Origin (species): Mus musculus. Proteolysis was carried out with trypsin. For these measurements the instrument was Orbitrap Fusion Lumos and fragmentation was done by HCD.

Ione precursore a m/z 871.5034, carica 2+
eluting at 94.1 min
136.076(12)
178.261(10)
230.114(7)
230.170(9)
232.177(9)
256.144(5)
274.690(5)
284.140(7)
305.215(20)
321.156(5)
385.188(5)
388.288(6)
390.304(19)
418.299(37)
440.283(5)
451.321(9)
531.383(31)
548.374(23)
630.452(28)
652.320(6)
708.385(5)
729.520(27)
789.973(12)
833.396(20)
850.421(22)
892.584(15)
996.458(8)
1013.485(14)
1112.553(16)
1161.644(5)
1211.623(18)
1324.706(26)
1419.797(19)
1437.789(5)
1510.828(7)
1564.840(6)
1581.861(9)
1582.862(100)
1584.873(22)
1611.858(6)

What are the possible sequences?
[+304.2071]-LLVVYPWTQRY
Certainty: 0.99

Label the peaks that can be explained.
b1 (418.299), b2 (531.383), b3 (630.452), b4 (729.520), y10 (1324.706), y6 (850.421), cleaved tag (305.215), y6-NH3 (833.396), a1 (390.304), y9 (1211.623), y8 (1112.553), b5 (892.584), y7 (1013.485), imm(Y) (136.076), y7-NH3 (996.458), int. PW (284.140), int. TQ (230.114), int. PWT (385.188), int. PW-CO (256.144), y2-NH3 (321.156)

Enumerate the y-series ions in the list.
y6, y7, y8, y9 and y10.

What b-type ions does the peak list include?
b1, b2, b3, b4 and b5.

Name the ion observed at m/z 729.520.
That peak, m/z 729.520, is b4: the first 4 residues (LLVV), charge 1+.